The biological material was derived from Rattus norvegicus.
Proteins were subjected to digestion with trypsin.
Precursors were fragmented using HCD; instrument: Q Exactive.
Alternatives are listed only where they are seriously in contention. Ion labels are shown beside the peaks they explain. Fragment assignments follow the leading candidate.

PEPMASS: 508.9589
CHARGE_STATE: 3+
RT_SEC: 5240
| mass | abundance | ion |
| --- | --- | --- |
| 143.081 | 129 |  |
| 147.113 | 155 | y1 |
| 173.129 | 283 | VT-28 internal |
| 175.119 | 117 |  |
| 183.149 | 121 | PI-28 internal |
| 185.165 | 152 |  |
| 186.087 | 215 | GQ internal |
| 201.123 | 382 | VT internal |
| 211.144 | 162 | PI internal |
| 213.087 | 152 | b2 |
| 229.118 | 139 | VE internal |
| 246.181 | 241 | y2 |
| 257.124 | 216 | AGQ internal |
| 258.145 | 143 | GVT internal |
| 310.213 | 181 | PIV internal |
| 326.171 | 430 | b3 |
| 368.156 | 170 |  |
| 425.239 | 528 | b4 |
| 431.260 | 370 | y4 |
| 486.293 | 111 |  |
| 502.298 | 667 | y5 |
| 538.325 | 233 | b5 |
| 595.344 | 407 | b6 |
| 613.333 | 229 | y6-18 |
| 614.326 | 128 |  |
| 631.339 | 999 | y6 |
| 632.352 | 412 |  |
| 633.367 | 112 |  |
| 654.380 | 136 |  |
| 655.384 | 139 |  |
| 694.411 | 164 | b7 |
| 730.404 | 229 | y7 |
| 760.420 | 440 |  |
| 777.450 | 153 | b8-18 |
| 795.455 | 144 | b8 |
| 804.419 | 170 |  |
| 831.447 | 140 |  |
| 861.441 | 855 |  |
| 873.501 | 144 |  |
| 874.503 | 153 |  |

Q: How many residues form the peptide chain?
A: The peptide is 15 residues long.

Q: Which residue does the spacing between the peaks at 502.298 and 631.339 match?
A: Spacing 129.041 -> glutamate (E), residue mass 129.043.

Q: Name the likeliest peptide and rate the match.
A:
- DPIVIGVTVEAGQVK - 99%